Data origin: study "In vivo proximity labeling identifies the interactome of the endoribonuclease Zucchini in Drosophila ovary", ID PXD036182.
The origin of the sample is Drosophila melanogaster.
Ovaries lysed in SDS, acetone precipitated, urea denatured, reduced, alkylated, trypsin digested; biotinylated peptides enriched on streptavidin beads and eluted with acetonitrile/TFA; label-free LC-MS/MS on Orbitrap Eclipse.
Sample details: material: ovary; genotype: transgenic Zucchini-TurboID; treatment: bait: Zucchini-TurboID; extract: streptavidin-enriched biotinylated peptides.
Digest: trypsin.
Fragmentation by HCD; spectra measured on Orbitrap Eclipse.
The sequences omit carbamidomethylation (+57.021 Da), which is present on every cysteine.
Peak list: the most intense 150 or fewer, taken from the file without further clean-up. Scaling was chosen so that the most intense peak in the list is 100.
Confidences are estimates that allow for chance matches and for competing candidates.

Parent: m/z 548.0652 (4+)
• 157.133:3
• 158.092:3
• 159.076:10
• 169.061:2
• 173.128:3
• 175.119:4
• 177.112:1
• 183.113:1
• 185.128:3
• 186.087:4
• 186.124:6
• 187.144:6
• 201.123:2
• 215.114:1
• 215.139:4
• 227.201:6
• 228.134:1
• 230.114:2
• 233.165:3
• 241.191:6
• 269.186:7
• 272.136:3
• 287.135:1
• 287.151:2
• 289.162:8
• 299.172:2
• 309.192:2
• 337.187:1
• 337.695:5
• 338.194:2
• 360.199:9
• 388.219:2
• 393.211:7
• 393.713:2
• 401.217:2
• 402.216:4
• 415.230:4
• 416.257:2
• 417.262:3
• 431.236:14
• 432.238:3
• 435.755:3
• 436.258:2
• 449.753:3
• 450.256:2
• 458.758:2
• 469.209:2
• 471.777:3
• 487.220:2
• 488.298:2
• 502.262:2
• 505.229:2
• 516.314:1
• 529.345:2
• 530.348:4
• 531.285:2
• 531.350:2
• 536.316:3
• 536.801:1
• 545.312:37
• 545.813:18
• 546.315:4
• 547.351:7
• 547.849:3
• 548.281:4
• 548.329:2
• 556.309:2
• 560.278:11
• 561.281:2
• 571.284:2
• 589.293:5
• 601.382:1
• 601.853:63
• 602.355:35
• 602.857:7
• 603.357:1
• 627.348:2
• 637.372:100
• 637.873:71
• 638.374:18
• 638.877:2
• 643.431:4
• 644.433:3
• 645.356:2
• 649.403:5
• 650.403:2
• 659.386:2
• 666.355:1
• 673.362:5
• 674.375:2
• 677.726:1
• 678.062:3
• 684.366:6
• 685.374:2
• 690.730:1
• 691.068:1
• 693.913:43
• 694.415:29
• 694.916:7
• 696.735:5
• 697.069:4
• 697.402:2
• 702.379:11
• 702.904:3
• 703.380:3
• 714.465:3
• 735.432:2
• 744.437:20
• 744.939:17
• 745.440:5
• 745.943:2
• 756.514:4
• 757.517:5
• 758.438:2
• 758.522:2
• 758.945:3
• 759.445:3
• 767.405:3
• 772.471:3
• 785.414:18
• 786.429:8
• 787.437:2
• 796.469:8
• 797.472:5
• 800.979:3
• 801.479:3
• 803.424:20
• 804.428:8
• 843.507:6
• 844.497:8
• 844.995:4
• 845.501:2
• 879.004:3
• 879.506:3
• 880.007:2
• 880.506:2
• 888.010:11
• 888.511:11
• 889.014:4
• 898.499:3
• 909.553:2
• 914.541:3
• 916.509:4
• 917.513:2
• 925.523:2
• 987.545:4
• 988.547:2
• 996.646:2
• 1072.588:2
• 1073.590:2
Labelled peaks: 637.372 is y12^2, 637.873 is y12^2 isotope, 601.853 is y11^2, 693.913 is y13^2, 545.312 is y10^2, 602.355 is y11^2 isotope, 694.415 is y13^2 isotope, 803.424 is b9, 744.437 is y14^2, 638.374 is y12^2 2nd isotope, 545.813 is y10^2 isotope, 785.414 is b9-H2O, 744.939 is y14^2 isotope, 431.236 is y5, 888.511 is a10, 702.379 is b8, 560.278 is y6, 888.010 is y17^2, 159.076 is b2, 360.199 is y4, 289.162 is y3, 844.497 is y16^2, 804.428 is b9 isotope, 694.916 is y13^2 2nd isotope, 602.857 is y11^2 2nd isotope, 393.211 is b9-H2O^2, 186.124 is int(GK), 684.366 is b8-H2O, 187.144 is int(LT-CO), 673.362 is y7, 589.293 is b7, 696.735 is y21^3, 745.440 is y14^2 2nd isotope, 186.087 is int(GAG), 546.315 is y10^2 2nd isotope, 916.509 is b10, 697.069 is y21^3 isotope, 402.216 is b9^2, 530.348 is int(LFRI), 987.545 is b11, 415.230 is b5, 844.995 is y16^2 isotope, 175.119 is y1, 215.139 is int(LT), 449.753 is b10-H2O^2, 185.128 is int(LA), 157.133 is int(LA-CO), 417.262 is int(LFR), 678.062 is y20^3 isotope, 272.136 is y3-NH3, 158.092 is y1-NH3, 801.479 is y15^2 isotope, 703.380 is b8 isotope, 471.777 is y9^2, 758.945 is b15^2, 173.128 is int(SL-CO), 800.979 is y15^2, 759.445 is b15^2 isotope, 879.004 is y17-H2O^2, 879.506 is y17-H2O^2 isotope, 432.238 is y5 isotope, 898.499 is b10-H2O, 561.281 is y6 isotope, 880.007 is y17-H2O^2 2nd isotope, 230.114 is b3, 201.123 is int(SL), 735.432 is y14-H2O^2, 1072.588 is y10-NH3, 571.284 is b7-H2O, 685.374 is b8-H2O isotope, 393.713 is b9-H2O^2 isotope, 531.350 is int(LFRI) isotope, 988.547 is b11 isotope, 845.501 is y16^2 2nd isotope, 488.298 is int(ALFR), 697.402 is y21^3 2nd isotope, 458.758 is b10^2, 880.506 is y17-H2O^2 3rd isotope, 917.513 is b10 isotope, 925.523 is y9-NH3, 450.256 is b10-H2O^2 isotope, 502.262 is b6, 638.877 is y12^2 3rd isotope, 745.943 is y14^2 3rd isotope, 1073.590 is y10-NH3 isotope, 215.114 is y2-NH3, 337.187 is y7^2, 183.113 is int(SL-H2O), 536.801 is y10-NH3^2, 677.726 is y20^3, 603.357 is y11^2 3rd isotope, 287.135 is b4
Top hit: TGAGKSSLTLALFRIIEAAGGR [99%]
Calculated mass: 2188.2328 Da
Precursor error: -0.5 ppm
Matched intensity: 83%
Cleavages seen: 19 of 21
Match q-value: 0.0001
Measured neutral mass: 2188.232 Da
Order taken from the database: R14-I15